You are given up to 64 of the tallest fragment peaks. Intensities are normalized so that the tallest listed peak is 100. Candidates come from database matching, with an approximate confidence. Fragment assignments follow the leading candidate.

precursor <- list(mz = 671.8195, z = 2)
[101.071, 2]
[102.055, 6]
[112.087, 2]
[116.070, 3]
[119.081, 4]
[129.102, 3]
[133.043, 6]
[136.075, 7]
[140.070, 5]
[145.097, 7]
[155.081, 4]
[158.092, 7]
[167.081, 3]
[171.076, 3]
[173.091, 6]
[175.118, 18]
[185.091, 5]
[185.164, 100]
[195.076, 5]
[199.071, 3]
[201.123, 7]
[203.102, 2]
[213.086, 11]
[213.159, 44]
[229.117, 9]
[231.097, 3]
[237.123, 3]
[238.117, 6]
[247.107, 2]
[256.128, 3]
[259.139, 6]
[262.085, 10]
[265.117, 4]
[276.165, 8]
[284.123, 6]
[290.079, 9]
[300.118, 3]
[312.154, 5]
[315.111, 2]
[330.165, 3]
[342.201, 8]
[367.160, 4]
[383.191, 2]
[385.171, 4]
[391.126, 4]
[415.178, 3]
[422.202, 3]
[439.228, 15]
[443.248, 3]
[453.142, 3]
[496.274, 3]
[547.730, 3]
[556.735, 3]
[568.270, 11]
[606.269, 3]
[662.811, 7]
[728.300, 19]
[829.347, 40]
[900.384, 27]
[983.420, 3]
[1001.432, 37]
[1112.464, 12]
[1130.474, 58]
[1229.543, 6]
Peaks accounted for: 175.118 [y1], 276.165 [y2], 439.228 [y3], 568.270 [y4], 728.300 [y5], 829.347 [y6], 415.178 [y6^2], 900.384 [y7], 1001.432 [y8], 1130.474 [y9], 1229.543 [y10], 213.159 [b2], 342.201 [b3], 443.248 [b4], 158.092 [y1-NH3], 259.139 [y2-NH3], 422.202 [y3-NH3], 983.420 [y8-H2O], 1112.464 [y9-H2O], 556.735 [y9-H2O^2], 606.269 [y10-H2O^2], 496.274 [b5-H2O], 185.164 [a2], 662.811 [p-H2O^2], 145.097 [int(TA-CO)], 155.081 [int(TA-H2O)], 173.091 [int(TA)], 201.123 [int(VE-CO)], 203.102 [int(ET-CO)], 213.086 [int(ET-H2O)], 229.117 [int(VE)], 231.097 [int(ET)], 237.123 [int(YT-CO)], 247.107 [int(YT-H2O)], 262.085 [int(TC(cam))], 265.117 [int(YT)], 290.079 [int(C(cam)E)], 312.154 [int(VET-H2O)], 330.165 [int(VET)], 391.126 [int(TC(cam)E)], 453.142 [int(C(cam)EY)], 102.055 [imm E], 112.087 [imm R-NH3], 133.043 [imm C(cam)], 136.075 [imm Y]
Proposed sequence: IVETATC(cam)EYTR - 99%
Modified residues: carbamidomethylation on C7
Chemical formula: C56H91N15O21S
Calculated monoisotopic mass: 1341.6235 Da
Explained intensity: 89%
Backbone bonds with an ion: 10 of 10
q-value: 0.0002
Protein: C6 domain-containing protein (Bm17992, A0A4E9EWA4)
Protein positions: 126-136
Protein's organism: Brugia malayi
Observed mass: 1341.624 Da
Stretches of unproven order: none

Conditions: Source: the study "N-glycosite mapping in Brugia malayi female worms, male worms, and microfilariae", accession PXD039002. This one is from Brugia malayi. Experimental condition: material: microfilariae; time: microfilariae; treatment: PNGase F deglycosylation in 18O water; extract: total tryptic peptides (no enrichment). Proteins were subjected to digestion with trypsin. Acquired on Q Exactive with HCD.